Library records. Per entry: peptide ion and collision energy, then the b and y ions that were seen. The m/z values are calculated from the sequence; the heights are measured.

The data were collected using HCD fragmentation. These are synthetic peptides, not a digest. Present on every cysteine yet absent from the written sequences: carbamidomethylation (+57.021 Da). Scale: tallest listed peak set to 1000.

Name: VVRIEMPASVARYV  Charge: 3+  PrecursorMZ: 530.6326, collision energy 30
```text
(118.086 38) <y1>
(199.144 21) <b2>
(281.150 23) <y2>
(299.190 65) <b5(2+)>
(304.182 33) <y5(2+)>
(347.698 18) <y6(2+)>
(355.245 29) <b3>
(364.710 82) <b6(2+)>
(413.236 114) <b7(2+)>
(431.743 348) <y8(2+)>
(437.251 63) <y3>
(448.755 44) <b8(2+)>
(492.271 39) <b9(2+)>
(508.288 601) <y4>
(597.372 530) <b5>
(607.356 250) <y5>
(694.388 847) <y6>
(696.377 54) <y12(2+)>
(728.412 1000) <b6>
(736.906 27) <b13(2+)>
(745.911 21) <y13(2+)>
(765.425 327) <y7>
(862.478 266) <y8>
(896.502 165) <b8>
(983.534 92) <b9>
```

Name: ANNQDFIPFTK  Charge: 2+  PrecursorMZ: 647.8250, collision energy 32
```text
(147.113 48) <y1>
(186.087 107) <b2>
(248.160 150) <y2>
(300.130 44) <b3>
(395.229 59) <y3>
(428.189 16) <b4>
(492.282 1000) <y4>
(498.263 5) <y8(2+)>
(543.216 14) <b5>
(555.285 7) <y9(2+)>
(605.366 92) <y5>
(612.306 2) <y10(2+)>
(690.284 12) <b6>
(752.434 94) <y6>
(803.368 8) <b7>
(867.461 146) <y7>
(995.520 40) <y8>
(1109.563 43) <y9>
```

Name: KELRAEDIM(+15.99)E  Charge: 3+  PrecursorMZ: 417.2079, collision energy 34
```text
(148.060 357) <y1>
(258.145 9) <b2>
(295.096 40) <y2>
(299.687 6) <b5(2+)>
(364.208 44) <b6(2+)>
(371.229 5) <b3>
(421.722 1000) <b7(2+)>
(478.264 315) <b8(2+)>
(527.330 14) <b4>
(551.782 11) <b9(2+)>
(727.410 15) <b6>
(842.437 217) <b7>
(955.521 40) <b8>
```

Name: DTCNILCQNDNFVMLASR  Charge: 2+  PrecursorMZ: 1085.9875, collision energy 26
```text
(175.119 81) <y1>
(262.151 573) <y2>
(333.188 759) <y3>
(377.113 66) <b3>
(446.272 472) <y4>
(491.155 457) <b4>
(577.313 672) <y5>
(604.240 1000) <b5>
(676.381 222) <y6>
(717.324 369) <b6>
(823.449 70) <y7>
(877.354 100) <b7>
(937.492 120) <y8>
(977.950 90) <y16(2+)>
(1052.519 82) <y9>
(1166.562 413) <y10>
(1294.621 423) <y11>
(1454.651 806) <y12>
(1567.736 692) <y13>
```

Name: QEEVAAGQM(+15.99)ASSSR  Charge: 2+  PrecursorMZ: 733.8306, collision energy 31
```text
(175.119 119) <y1>
(258.108 283) <b2>
(387.151 452) <b3>
(436.215 145) <y4>
(486.219 105) <b4>
(507.252 130) <y5>
(557.257 98) <b5>
(654.288 194) <y6>
(782.346 155) <y7>
(839.368 859) <y8>
(910.405 741) <y9>
(981.442 1000) <y10>
(1080.510 319) <y11>
(1209.553 329) <y12>
```

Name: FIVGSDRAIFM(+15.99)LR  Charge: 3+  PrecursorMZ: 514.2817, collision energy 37
```text
(175.119 292) <y1>
(261.160 290) <b2>
(288.203 69) <y2>
(435.238 11) <y3>
(461.768 120) <y7(2+)>
(562.798 31) <y9(2+)>
(582.307 112) <y4>
(591.308 375) <y10(2+)>
(640.843 1000) <y11(2+)>
(695.391 26) <y5>
(697.385 110) <y12(2+)>
(766.428 56) <y6>
(846.447 81) <b8>
```

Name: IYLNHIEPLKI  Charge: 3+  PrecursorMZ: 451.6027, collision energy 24
```text
(132.102 34) <y1>
(235.670 6) <y4(2+)>
(260.197 82) <y2>
(277.155 136) <b2>
(321.174 12) <b5(2+)>
(356.734 4) <y6(2+)>
(373.281 6) <y3>
(377.716 6) <b6(2+)>
(390.239 7) <b3>
(425.263 61) <y7(2+)>
(442.237 13) <b7(2+)>
(470.334 107) <y4>
(482.285 132) <y8(2+)>
(490.764 16) <b8(2+)>
(538.827 795) <y9(2+)>
(599.376 53) <y5>
(611.353 28) <b10(2+)>
(620.358 1000) <y10(2+)>
(641.341 47) <b5>
(712.460 37) <y6>
(754.425 6) <b6>
(849.519 30) <y7>
(883.467 17) <b7>
(963.562 23) <y8>
(980.520 102) <b8>
(1076.646 3) <y9>
(1093.604 17) <b9>
```

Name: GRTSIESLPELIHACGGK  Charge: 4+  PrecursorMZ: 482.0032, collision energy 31
```text
(131.081 9) <y3(2+)>
(147.113 84) <y1>
(204.134 51) <y2>
(214.130 16) <b2>
(261.156 49) <y3>
(315.145 45) <y6(2+)>
(361.187 228) <y10(3+)>
(366.188 32) <b7(2+)>
(371.687 14) <y7(2+)>
(402.210 131) <b4>
(421.186 123) <y4>
(422.730 9) <b8(2+)>
(428.229 66) <y8(2+)>
(492.223 192) <y5>
(492.750 103) <y9(2+)>
(515.294 197) <b5>
(541.277 1000) <y10(2+)>
(592.320 14) <b11(2+)>
(597.819 54) <y11(2+)>
(629.282 322) <y6>
(641.335 16) <y12(2+)>
(644.336 148) <b6>
(731.368 415) <b7>
(742.366 164) <y7>
(805.914 19) <y15(2+)>
(844.452 64) <b8>
(855.451 190) <y8>
(856.438 83) <y16(2+)>
(984.493 86) <y9>
(1081.546 64) <y10>
```

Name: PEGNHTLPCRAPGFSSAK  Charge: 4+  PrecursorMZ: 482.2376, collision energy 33
```text
(147.113 212) <y1>
(218.150 78) <y2>
(227.103 69) <b2>
(268.117 199) <b5(2+)>
(284.124 16) <b3>
(305.182 54) <y3>
(318.640 338) <b6(2+)>
(347.182 21) <y7(2+)>
(375.182 22) <b7(2+)>
(392.214 46) <y4>
(393.198 89) <y11(3+)>
(398.167 78) <b4>
(430.892 7) <y12(3+)>
(460.751 10) <y9(2+)>
(463.223 25) <b13(3+)>
(510.261 51) <y14(3+)>
(512.245 14) <b14(3+)>
(535.226 97) <b5>
(539.282 14) <y5>
(540.766 48) <y10(2+)>
(541.256 38) <b15(3+)>
(548.275 11) <y15(3+)>
(567.283 60) <y16(3+)>
(581.775 20) <b10(2+)>
(589.293 1000) <y11(2+)>
(596.304 24) <y6>
(610.297 103) <y17(3+)>
(617.293 23) <b11(2+)>
(636.274 39) <b6>
(645.835 224) <y12(2+)>
(693.357 61) <y7>
(694.330 44) <b13(2+)>
(696.359 93) <y13(2+)>
(749.358 20) <b7>
(764.394 22) <y8>
(767.865 15) <b14(2+)>
(811.381 23) <b15(2+)>
(1080.526 10) <y10>
(1177.578 21) <y11>
```

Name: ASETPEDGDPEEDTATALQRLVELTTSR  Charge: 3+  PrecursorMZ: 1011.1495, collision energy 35
```text
(159.076 76) <b2>
(175.119 52) <y1>
(262.151 8) <y2>
(288.119 46) <b3>
(363.199 6) <y3>
(389.167 83) <b4>
(464.246 13) <y4>
(577.330 51) <y5>
(601.846 9) <y10(2+)>
(658.388 16) <y11(2+)>
(693.907 17) <y12(2+)>
(706.373 18) <y6>
(744.431 17) <y13(2+)>
(779.949 25) <y14(2+)>
(805.441 16) <y7>
(830.473 210) <y15(2+)>
(887.987 60) <y16(2+)>
(902.337 8) <b9>
(918.525 14) <y8>
(952.508 76) <y17(2+)>
(1017.029 29) <y18(2+)>
(1065.556 1000) <y19(2+)>
(1123.069 35) <y20(2+)>
(1151.580 154) <y21(2+)>
(1209.093 119) <y22(2+)>
(1273.615 52) <y23(2+)>
(1322.141 244) <y24(2+)>
(1372.665 12) <y25(2+)>
```